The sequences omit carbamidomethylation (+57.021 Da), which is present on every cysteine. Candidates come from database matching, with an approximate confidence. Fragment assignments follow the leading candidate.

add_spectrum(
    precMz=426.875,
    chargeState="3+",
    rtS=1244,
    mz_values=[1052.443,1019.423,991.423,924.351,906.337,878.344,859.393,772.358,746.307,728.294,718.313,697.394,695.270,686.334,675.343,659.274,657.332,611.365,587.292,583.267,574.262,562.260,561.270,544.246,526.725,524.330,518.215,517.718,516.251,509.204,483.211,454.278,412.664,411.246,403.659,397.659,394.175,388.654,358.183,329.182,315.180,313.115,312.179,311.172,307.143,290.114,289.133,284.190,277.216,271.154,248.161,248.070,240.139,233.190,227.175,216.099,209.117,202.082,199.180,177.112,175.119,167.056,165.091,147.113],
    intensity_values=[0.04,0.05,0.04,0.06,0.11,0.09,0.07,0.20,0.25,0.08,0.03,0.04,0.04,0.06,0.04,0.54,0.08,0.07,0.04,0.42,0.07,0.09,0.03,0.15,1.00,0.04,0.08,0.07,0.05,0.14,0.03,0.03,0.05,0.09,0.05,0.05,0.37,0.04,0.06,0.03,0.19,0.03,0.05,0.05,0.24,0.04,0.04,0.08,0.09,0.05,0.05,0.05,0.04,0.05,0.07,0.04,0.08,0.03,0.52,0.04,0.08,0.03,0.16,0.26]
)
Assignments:
147.113	y1
199.180	a2
202.082	int. SN
227.175	b2
248.070	int. SC
271.154	int. NR
289.133	y2-H2O
290.114	y2-NH3
307.143	y2
358.183	int. SNR
394.175	y3
483.211	y8²⁺
509.204	y4
517.718	y9-H2O²⁺
518.215	y9-NH3²⁺
526.725	y9²⁺
574.262	y10-H2O²⁺
583.267	y10²⁺
695.270	y6
1052.443	y9
Match: IISNRGEN[+0.9840]SCK (99%)
Modifications: deamidation on N8
Elemental formula: C50H87N17O20S
Calculated monoisotopic mass: 1277.6034 Da
Backbone bonds with an ion: 8 of 10
Organism: Homo sapiens
Observed mass: 1277.603 Da

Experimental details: In terms of species, the sample is from Homo sapiens. Sample details: material: cells; genotype: wild type EGFR; extract: EGFR immunoprecipitate; method: AP-MS, Q Exactive. Protease: trypsin. Fragmentation | HCD.